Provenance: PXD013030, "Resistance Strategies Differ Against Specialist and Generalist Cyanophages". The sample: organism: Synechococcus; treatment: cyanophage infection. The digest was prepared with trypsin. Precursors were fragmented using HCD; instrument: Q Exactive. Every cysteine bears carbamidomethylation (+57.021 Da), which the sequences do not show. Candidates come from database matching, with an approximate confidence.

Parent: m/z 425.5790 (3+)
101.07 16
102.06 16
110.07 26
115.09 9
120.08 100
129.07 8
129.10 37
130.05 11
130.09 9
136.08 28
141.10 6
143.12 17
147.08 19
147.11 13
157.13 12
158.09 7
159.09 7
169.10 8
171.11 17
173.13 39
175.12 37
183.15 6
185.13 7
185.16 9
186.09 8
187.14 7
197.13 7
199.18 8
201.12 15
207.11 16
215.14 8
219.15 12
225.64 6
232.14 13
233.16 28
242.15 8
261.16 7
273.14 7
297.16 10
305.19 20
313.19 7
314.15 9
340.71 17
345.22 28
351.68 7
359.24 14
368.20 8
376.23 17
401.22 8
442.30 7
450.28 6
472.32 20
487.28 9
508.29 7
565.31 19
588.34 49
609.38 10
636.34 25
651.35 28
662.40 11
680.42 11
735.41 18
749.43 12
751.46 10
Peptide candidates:
1. VGQQLIADFKR - high
Chemical formula: C57H95N17O16
Intensity explained: 29%
Bonds covered: 5 of 10
Precursor neutral mass: 1273.715 Da
Annotated peaks:
101.07 16 imm(Q)
102.06 16 none
110.07 26 none
115.09 9 none
120.08 100 imm(F)
129.07 8 none
129.10 37 a2
130.05 11 none
130.09 9 none
136.08 28 none
141.10 6 none
143.12 17 none
147.08 19 none
147.11 13 none
157.13 12 none
158.09 7 y1-NH3
159.09 7 none
169.10 8 none
171.11 17 none
173.13 39 none
175.12 37 y1
183.15 6 none
185.13 7 none
185.16 9 none
186.09 8 none
187.14 7 none
197.13 7 none
199.18 8 none
201.12 15 none
207.11 16 none
215.14 8 none
219.15 12 none
225.64 6 y3²⁺
232.14 13 none
233.16 28 none
242.15 8 none
261.16 7 none
273.14 7 none
297.16 10 none
305.19 20 none
313.19 7 none
314.15 9 internal-GQQ
340.71 17 none
345.22 28 none
351.68 7 none
359.24 14 none
368.20 8 none
376.23 17 none
401.22 8 none
442.30 7 none
450.28 6 y3
472.32 20 none
487.28 9 y8-NH3²⁺
508.29 7 b5-H2O
565.31 19 y4
588.34 49 none
609.38 10 none
636.34 25 y5
651.35 28 none
662.40 11 none
680.42 11 none
735.41 18 none
749.43 12 y6
751.46 10 none